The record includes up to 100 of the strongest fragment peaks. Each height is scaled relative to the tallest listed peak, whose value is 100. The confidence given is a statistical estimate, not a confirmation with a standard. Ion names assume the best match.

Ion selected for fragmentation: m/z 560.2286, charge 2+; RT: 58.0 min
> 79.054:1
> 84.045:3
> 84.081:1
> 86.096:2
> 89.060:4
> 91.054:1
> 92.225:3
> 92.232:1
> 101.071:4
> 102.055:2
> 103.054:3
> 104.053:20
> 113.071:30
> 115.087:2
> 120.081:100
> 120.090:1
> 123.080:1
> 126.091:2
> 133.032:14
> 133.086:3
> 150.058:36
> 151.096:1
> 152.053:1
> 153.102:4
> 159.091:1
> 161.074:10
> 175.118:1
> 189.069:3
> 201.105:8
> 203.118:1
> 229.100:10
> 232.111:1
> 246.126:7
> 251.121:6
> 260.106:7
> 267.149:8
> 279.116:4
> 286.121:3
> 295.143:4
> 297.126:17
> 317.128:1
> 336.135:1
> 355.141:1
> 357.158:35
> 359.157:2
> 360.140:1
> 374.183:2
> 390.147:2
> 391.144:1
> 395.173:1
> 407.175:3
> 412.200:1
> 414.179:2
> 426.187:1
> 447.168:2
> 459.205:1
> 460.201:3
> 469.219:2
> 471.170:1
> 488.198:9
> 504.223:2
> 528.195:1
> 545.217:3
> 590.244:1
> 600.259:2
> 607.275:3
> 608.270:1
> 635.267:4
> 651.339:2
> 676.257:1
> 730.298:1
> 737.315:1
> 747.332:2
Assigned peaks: immonium Q-NH3 at 84.045; immonium Q at 101.071; immonium M at 104.053; immonium F at 120.081; y1 at 150.058; a2 at 161.074; b2 at 189.069; int(MP-CO) at 201.105; int(MP) at 229.100; int(MQ-CO) at 232.111; int(MQ) at 260.106; int(FF-CO) at 267.149; y2-H2O at 279.116; b3 at 286.121; int(FF) at 295.143; y2 at 297.126; int(PMQ) at 357.158; int(MPM) at 360.140; int(MQM) at 391.144; int(QMF) at 407.175; y3-H2O at 426.187; int(MPMQ) at 488.198; b5-NH3 at 528.195; b5 at 545.217; int(PMQMF) at 635.267; b6 at 676.257
Ranked matches:
- GMPMQMFFM (very high, 98%)
Theoretical neutral mass: 1118.4421 Da
Matched intensity: 69%

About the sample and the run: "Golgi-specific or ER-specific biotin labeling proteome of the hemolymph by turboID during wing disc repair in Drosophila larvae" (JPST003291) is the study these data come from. The biological material was derived from Drosophila melanogaster. The protein sample was treated with trypsin for digestion. The instrument in this experiment was Q Exactive; ions were fragmented by HCD.